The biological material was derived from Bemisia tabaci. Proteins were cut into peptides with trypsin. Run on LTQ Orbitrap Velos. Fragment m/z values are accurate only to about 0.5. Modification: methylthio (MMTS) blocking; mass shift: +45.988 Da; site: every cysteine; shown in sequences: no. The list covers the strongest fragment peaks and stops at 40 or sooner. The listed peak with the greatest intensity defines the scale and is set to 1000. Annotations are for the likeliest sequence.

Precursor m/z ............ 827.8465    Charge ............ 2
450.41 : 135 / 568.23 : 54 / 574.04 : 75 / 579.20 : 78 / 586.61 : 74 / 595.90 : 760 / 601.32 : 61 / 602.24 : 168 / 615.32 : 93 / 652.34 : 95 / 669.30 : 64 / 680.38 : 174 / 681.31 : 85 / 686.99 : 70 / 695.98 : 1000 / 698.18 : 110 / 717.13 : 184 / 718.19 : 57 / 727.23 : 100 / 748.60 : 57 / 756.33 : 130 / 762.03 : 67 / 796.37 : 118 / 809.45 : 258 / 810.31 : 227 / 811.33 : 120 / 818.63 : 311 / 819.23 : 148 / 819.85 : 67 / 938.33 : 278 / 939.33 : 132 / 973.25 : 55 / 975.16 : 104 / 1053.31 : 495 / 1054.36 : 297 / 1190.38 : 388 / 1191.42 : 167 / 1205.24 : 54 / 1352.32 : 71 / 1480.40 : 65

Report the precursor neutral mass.
That works out to 1653.678 Da: (m/z − 1.00728) × 2.

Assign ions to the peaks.
y3 +FKR (450.41) | y4 +E (579.20) | y5 +T (680.38) | y6 +E (809.45) | y7 +E (938.33) | y8 +D (1053.31) | y9 +H (1190.38) | y9(2+) (595.90) | y10(2+) +I (652.34) | y11(2+) +S (695.98) | b5 (602.24) | b6 +D (717.13) | b8 +EE (975.16) | b10 +TE (1205.24) | b11 +F (1352.32) | b12 +K (1480.40) | y9-H2O(2+) (586.61) | a5 (574.04) | p-H2O(2+) (818.63) | y5 M+1 (681.31) | b6 M+1 (718.19) | y7 M+1 (939.33) | y8 M+1 (1054.36) | y9 M+1 (1191.42)

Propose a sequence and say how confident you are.
CDSIHDEETEFKR (99%)

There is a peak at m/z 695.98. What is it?
m/z 695.98 is assigned as y11(2+), that is, the last 11 residues (SIHDEETEFKR), charge 2+.

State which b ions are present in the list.
b5, b6, b8, b10, b11 and b12.